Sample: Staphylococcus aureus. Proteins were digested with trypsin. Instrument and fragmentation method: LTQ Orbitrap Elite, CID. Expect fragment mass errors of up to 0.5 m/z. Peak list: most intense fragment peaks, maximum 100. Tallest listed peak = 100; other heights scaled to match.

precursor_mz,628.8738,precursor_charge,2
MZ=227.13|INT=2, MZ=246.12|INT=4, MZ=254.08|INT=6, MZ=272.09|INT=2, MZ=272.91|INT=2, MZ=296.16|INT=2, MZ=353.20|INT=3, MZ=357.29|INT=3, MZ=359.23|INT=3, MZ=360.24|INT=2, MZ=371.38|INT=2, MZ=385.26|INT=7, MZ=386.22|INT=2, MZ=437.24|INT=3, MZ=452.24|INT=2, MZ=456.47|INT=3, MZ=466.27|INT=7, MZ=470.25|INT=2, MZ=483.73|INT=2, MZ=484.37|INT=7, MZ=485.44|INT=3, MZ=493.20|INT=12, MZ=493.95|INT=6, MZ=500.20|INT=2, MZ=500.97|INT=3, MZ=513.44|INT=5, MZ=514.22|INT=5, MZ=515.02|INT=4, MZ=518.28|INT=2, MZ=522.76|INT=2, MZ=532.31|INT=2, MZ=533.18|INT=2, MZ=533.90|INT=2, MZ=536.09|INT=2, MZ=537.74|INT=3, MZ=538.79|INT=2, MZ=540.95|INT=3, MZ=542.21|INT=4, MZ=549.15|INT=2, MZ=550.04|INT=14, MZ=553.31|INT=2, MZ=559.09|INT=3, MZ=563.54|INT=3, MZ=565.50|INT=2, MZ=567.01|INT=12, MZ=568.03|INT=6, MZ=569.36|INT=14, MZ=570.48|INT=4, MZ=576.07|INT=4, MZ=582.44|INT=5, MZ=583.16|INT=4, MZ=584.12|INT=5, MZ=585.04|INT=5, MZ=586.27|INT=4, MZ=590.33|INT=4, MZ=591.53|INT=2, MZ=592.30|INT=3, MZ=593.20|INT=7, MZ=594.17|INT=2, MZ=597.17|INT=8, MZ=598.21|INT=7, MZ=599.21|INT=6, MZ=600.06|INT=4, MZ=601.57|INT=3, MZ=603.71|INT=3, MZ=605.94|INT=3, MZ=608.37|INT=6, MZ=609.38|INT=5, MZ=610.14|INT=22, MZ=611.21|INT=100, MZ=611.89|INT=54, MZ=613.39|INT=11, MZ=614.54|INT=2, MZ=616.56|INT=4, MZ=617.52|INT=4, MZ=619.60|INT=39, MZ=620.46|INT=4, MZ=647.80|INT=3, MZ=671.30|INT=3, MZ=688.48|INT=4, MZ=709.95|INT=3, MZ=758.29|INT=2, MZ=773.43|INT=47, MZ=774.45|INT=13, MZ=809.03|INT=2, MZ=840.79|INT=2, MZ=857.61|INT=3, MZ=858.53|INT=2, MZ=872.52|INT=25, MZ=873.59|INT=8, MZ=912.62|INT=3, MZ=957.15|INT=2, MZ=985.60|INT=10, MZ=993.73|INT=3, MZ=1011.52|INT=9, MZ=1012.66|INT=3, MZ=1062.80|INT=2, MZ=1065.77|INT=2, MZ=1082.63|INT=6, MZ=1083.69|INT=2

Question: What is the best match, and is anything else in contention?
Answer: ASILVM(+15.99)GPLLAR, probability 0.99

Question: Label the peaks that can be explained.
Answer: {"y2": 246.12, "b3-H2O": 254.08, "b3": 272.09, "a4": 357.29, "y3": 359.23, "b4": 385.26, "b4 M+1": 386.22, "b5-H2O": 466.27, "b5": 484.37, "b5 M+1": 485.44, "y9 2+": 493.20, "y10 2+": 550.04, "y5": 569.36, "y5 M+1": 570.48, "b6-H2O": 613.39, "b6-H2O M+1": 614.54, "precursor-H2O 2+": 619.60, "b7": 688.48, "y7": 773.43, "y7 M+1": 774.45, "y8": 872.52, "y8 M+1": 873.59, "y9": 985.60, "b10": 1011.52, "b10 M+1": 1012.66, "b11": 1082.63, "b11 M+1": 1083.69}

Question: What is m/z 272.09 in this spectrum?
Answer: The identity of the m/z 272.09 peak is b3: the first 3 residues (ASI), charge 1+.

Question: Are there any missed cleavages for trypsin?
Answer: No missed cleavages.

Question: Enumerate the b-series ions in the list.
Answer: b3, b4, b5, b7, b10 and b11.

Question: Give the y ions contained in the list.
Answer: y2, y3, y5, y7, y8, y9 and y10.